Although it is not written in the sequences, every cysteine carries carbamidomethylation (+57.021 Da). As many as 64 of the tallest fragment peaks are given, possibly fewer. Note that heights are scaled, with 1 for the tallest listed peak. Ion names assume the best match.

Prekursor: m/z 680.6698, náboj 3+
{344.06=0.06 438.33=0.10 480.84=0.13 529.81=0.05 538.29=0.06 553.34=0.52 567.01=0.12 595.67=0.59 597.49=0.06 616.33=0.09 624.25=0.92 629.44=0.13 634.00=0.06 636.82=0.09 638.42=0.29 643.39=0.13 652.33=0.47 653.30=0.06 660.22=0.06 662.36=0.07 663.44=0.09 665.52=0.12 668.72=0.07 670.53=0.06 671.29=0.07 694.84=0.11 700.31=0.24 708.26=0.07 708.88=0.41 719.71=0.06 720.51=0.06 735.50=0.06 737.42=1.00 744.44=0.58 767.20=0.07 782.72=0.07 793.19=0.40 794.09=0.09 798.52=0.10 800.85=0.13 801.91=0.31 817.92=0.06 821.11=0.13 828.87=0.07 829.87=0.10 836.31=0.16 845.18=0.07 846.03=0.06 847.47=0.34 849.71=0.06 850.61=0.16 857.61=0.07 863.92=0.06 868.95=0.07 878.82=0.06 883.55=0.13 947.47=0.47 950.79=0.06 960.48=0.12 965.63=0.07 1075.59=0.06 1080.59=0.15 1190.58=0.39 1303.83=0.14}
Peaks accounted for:
* 438.33 = y3
* 480.84 = b8++
* 538.29 = b9++
* 553.34 = y4
* 595.67 = b10++
* 597.49 = y10++
* 624.25 = y5
* 629.44 = b5
* 643.39 = b11-H2O++
* 652.33 = b11++
* 700.31 = b6
* 708.88 = b12++
* 720.51 = y6-NH3
* 735.50 = b13-H2O++
* 737.42 = y6
* 744.44 = b13++
* 793.19 = b14-H2O++
* 801.91 = b14++
* 847.47 = b7
* 850.61 = y7
* 868.95 = y15-H2O++
* 883.55 = b15++
* 947.47 = b16++
* 960.48 = b8
* 965.63 = y8
* 1075.59 = b9
* 1080.59 = y9
* 1190.58 = b10
* 1303.83 = b11
Peptide: REEVDAFLDDIIADYQK
Estimated confidence: 0.99
Modified residues: none | Error: +1.4 ppm | Matched intensity: 73% | Backbone bonds with an ion: 12 of 16 | Protein match: Cell cycle protein GpsB (gpsB, A6QGZ6) | Position in protein: 28-44 | Species: Staphylococcus aureus | Stretches of unproven order: R1-D5

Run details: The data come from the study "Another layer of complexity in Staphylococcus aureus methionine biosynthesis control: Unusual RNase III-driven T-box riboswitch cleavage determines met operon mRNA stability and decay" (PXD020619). The analysed material came from Staphylococcus aureus subsp. aureus str. Newman. Protease used: trypsin. Fragmentation method: CID. Fragments were measured at unit resolution, so match them within 0.5 m/z.